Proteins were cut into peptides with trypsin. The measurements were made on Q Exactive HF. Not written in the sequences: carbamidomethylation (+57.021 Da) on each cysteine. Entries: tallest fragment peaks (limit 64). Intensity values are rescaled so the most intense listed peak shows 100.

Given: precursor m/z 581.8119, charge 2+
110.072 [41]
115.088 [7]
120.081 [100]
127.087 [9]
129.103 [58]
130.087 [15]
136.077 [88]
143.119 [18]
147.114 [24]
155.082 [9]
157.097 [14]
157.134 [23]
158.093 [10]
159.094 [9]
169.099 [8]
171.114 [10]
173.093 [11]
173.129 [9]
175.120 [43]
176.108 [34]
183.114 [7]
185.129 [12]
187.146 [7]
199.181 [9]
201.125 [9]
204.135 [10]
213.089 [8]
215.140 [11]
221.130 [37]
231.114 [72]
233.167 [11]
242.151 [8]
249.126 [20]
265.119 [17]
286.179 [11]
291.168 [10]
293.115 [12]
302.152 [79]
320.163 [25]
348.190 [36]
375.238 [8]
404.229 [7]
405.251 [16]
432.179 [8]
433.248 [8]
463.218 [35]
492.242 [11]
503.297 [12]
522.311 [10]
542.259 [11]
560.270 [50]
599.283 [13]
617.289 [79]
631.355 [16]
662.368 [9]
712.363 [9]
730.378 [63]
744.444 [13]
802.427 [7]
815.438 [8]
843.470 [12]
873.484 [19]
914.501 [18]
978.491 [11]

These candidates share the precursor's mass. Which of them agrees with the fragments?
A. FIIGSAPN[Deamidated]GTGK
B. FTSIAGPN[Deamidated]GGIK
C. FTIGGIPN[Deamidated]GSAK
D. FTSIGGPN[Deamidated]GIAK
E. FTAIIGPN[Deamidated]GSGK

The answer is E, FTAIIGPN[Deamidated]GSGK.

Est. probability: 0.99
Fragment assignments: 120.081 -> F immonium; 127.087 -> int GP-28; 129.103 -> y1-18; 130.087 -> y1-17; 143.119 -> int IG-28; 147.114 -> y1; 155.082 -> int GP; 157.134 -> int AI-28; 171.114 -> int IG; 173.093 -> int TA; 185.129 -> int AI; 204.135 -> y2; 213.089 -> int PN[Deamidated]; 221.130 -> a2; 231.114 -> b2-18; 249.126 -> b2; 286.179 -> int TAI; 291.168 -> y3; 302.152 -> b3-18; 320.163 -> b3; 348.190 -> y4; 405.251 -> a4; 433.248 -> b4; 463.218 -> y5; 542.259 -> y6-18; 560.270 -> y6; 599.283 -> y7-18; 617.289 -> y7; 712.363 -> y8-18; 730.378 -> y8; 815.438 -> b8; 843.470 -> y9; 914.501 -> y10